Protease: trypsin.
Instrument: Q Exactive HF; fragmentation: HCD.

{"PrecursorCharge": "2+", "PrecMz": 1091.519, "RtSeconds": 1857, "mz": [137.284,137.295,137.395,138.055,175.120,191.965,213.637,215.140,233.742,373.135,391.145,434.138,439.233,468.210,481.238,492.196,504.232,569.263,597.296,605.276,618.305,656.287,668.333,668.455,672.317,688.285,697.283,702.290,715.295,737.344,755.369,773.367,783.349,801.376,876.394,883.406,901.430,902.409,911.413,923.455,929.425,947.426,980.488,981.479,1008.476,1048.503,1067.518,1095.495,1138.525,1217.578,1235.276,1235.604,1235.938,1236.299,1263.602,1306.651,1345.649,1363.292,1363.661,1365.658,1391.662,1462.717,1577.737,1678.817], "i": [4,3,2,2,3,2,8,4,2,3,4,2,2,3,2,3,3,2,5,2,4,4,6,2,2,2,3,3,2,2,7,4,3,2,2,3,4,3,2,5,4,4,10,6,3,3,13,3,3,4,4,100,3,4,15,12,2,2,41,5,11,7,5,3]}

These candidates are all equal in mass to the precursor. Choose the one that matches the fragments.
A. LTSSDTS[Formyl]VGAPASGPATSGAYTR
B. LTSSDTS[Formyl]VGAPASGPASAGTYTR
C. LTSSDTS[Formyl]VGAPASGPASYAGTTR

B fits best.

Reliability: strong
Annotation:
y1	175.120
b2	215.140
internal TSSD	391.145
y3	439.233
internal PASGPA	481.238
b5	504.232
y5	597.296
b6	605.276
y13²⁺	618.305
y6	668.333
b7-H2O	702.290
y7-H2O	737.344
y7	755.369
b8-H2O	801.376
b9	876.394
y9	923.455
b10-H2O	929.425
b10	947.426
y10	980.488
y11	1067.518
y13-H2O	1217.578
y13	1235.604
y14	1306.651
y15-H2O	1345.649
y15	1363.661
y16	1462.717
y17	1577.737
y18	1678.817